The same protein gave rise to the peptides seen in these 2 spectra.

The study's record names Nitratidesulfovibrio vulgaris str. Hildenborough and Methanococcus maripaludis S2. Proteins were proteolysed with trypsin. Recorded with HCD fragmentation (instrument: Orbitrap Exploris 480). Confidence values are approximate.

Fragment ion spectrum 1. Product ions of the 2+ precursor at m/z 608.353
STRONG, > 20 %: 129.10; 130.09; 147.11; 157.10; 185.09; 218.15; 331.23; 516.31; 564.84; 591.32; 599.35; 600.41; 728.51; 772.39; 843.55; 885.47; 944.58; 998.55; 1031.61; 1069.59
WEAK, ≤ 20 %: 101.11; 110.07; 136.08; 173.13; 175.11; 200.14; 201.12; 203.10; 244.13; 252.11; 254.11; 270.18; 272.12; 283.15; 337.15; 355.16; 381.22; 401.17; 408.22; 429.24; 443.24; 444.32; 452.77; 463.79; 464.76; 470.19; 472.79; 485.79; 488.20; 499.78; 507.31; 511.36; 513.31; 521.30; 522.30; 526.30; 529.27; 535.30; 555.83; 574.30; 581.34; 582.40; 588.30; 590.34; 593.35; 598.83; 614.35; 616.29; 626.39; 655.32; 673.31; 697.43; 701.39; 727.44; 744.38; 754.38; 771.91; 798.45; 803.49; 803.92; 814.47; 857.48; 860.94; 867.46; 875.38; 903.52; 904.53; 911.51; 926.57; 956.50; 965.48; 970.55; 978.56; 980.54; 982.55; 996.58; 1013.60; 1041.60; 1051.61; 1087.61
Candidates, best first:
1) SPSTDKGVILAK (confident)
Fragment ions:
147.11  y1
218.15  y2
331.23  y3
444.32  y4
600.41  y6
728.51  y7
944.58  y9
472.79  y9^2+
1031.61  y10
516.31  y10^2+
564.84  y11^2+
185.09  b2
272.12  b3
488.20  b5
616.29  b6
673.31  b7
772.39  b8
885.47  b9
443.24  b9^2+
998.55  b10
499.78  b10^2+
1069.59  b11
535.30  b11^2+
129.10  y1-H2O
130.09  y1-NH3
200.14  y2-H2O
201.12  y2-NH3
926.57  y9-H2O
463.79  y9-H2O^2+
1013.60  y10-H2O
507.31  y10-H2O^2+
555.83  y11-H2O^2+
254.11  b3-H2O
355.16  b4-H2O
470.19  b5-H2O
754.38  b8-H2O
867.46  b9-H2O
980.54  b10-H2O
157.10  a2
244.13  a3
588.30  a6
857.48  a9
1041.60  a11
599.35  prec-H2O^2+
270.18  GVI internal
401.17  PSTD internal
101.11  imm K

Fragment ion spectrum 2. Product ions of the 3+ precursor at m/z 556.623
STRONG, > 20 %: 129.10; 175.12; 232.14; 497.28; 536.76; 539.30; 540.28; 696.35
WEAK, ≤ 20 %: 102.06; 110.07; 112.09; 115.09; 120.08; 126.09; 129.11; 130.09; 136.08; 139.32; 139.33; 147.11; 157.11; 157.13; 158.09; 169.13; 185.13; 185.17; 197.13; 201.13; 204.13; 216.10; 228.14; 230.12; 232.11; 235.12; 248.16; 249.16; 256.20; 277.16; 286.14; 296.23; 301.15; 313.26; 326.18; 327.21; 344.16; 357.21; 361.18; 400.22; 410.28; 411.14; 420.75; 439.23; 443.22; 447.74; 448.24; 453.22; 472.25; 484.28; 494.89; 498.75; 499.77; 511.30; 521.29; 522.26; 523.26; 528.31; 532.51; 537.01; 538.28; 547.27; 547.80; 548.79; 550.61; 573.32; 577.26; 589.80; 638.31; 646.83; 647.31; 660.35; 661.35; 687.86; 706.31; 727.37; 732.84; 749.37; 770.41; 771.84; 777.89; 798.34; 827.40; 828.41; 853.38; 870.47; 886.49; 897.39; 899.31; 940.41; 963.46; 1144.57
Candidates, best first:
1) IYVNSKDVEKEDTK (confident)
Fragment ions:
147.11  y1
248.16  y2
749.37  y6
963.46  y8
589.80  y10^2+
646.83  y11^2+
696.35  y12^2+
777.89  y13^2+
277.16  b2
129.10  y1-H2O
130.09  y1-NH3
638.31  y11-NH3^2+
687.86  y12-NH3^2+
249.16  a2
102.06  imm E
136.08  imm Y

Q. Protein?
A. TonB-dependent receptor protein:Formate dehydrogenase, subunit FdhD (MMP1233, Q6LXW3, Methanococcus maripaludis).

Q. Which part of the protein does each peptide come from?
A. IYVNSKDVEKEDTK (88-101), SPSTDKGVILAK (202-213).

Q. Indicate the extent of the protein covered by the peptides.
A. Coverage = 26/241 residues = 11%.